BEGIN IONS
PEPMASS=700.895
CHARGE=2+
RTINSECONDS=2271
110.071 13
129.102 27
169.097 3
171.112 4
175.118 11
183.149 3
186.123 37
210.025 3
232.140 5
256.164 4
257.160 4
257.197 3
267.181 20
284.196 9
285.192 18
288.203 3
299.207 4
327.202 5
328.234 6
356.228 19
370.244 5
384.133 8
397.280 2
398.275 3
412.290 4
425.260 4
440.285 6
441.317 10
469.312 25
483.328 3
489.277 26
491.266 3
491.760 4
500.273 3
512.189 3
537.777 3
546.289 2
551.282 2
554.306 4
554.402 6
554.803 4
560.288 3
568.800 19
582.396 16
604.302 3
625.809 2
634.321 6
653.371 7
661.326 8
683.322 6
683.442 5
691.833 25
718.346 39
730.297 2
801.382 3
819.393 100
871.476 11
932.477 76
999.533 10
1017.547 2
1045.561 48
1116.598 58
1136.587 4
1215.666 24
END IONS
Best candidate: GKVALITGGDSGIGR
Match probability: 99%
Monoisotopic mass: 1399.7783 Da
Observed mass: 1399.775 Da
Stretches of unproven order: G1-K2, G12-I13
Interpreted peaks: y1 (175.118), y2 (232.140), y5 (489.277), y6 (604.302), y7 (661.326), y8 (718.346), y9 (819.393), y10 (932.477), y11 (1045.561), y12 (1116.598), y13 (1215.666), b2 (186.123), b3 (285.192), b4 (356.228), b5 (469.312), b6 (582.396), b7 (683.442), b11^2+ (500.273), y9-H2O (801.382), b2-NH3 (169.097), b3-H2O (267.181), b11-H2O^2+ (491.266), b11-NH3^2+ (491.760), a3 (257.197), a4 (328.234), a5 (441.317), a6 (554.402), int VA (171.112), int VAL (284.196), int KVA (299.207), int VALI (397.280), int KVAL (412.290)

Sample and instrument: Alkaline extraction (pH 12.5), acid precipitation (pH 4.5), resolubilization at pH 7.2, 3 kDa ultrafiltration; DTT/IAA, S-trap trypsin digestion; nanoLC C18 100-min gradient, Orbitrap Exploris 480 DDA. Sample conditions: organism: Brassica napus; material: rapeseed protein isolate; extract: alkaline extraction, acid precipitation, soluble at pH 7.2, ultrafiltration 3 kDa. Cleavage enzyme: trypsin. The peptide ions were fragmented by HCD; the mass spectrometer was Orbitrap Exploris 480.